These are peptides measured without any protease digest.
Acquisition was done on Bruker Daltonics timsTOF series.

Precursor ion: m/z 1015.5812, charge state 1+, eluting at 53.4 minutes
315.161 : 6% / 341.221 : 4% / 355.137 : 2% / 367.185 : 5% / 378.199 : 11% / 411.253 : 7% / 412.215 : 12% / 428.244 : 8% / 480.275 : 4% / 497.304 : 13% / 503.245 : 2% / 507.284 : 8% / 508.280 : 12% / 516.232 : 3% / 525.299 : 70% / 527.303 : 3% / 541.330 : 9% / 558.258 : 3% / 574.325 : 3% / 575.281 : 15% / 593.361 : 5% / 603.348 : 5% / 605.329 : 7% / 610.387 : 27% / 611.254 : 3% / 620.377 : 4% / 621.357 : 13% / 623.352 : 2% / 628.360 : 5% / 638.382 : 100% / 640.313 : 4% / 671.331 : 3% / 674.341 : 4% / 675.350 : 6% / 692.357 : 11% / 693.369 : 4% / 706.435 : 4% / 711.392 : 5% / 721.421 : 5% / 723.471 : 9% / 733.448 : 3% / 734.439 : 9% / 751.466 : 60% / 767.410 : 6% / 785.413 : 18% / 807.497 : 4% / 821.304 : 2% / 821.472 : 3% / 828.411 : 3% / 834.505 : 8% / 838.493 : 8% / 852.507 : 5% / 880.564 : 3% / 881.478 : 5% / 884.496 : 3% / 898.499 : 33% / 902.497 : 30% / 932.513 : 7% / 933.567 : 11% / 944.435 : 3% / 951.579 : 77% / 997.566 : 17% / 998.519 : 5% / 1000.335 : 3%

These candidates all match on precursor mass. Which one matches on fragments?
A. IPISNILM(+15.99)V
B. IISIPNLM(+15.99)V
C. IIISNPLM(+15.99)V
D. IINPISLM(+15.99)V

A fits best. b and y ion matches: 9 for A, 5 for B, 6 for C and 7 for D.

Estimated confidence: 99%
Marked peaks: {"internal ISN": 315.161, "internal NIL": 341.221, "y3": 378.199, "b4": 411.253, "internal PISN": 412.215, "internal ISNI": 428.244, "a5": 497.304, "b5-18": 507.284, "b5": 525.299, "y5-64": 541.330, "y5": 605.329, "a6": 610.387, "b6-18": 620.377, "b6-17": 621.357, "y6-64": 628.360, "b6": 638.382, "y6-18": 674.341, "y6": 692.357, "y6 13C": 693.369, "a7": 723.471, "b7-18": 733.448, "b7-17": 734.439, "b7": 751.466, "b8-64": 834.505, "y8-64": 838.493, "b8-17": 881.478, "b8": 898.499, "y8": 902.497, "precursor-64": 951.579, "precursor-18": 997.566}